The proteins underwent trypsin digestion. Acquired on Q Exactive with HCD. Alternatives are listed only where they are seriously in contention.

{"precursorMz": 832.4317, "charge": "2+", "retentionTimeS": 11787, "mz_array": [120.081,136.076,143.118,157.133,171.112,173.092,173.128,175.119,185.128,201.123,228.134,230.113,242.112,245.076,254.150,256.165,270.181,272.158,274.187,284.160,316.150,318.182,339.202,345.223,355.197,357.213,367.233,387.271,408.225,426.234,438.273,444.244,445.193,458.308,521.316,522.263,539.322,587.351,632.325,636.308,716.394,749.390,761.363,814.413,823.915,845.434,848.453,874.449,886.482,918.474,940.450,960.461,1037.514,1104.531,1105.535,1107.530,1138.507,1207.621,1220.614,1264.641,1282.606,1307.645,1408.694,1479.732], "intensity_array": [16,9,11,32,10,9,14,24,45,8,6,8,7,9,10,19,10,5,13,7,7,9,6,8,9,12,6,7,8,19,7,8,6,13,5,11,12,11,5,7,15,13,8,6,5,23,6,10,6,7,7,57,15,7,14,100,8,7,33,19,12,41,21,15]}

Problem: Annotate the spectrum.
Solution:
175.119	y1
274.187	y2
387.271	y3
458.308	y4
587.351	y5
716.394	y6
845.434	y7
960.461	y8
1107.530	y9
1220.614	y10
1307.645	y11
1408.694	y12
1479.732	y13
185.128	b2
256.165	b3
357.213	b4
444.244	b5
339.202	b4-H2O
426.234	b5-H2O
539.322	b6-H2O
157.133	a2
823.915	p-NH3^2
173.092	int(AT)
173.128	int(SL-CO)
201.123	int(SL)
245.076	int(DE)
120.081	imm F

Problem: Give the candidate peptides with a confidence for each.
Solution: ALATSLFDEEEALVR (confidence 99%)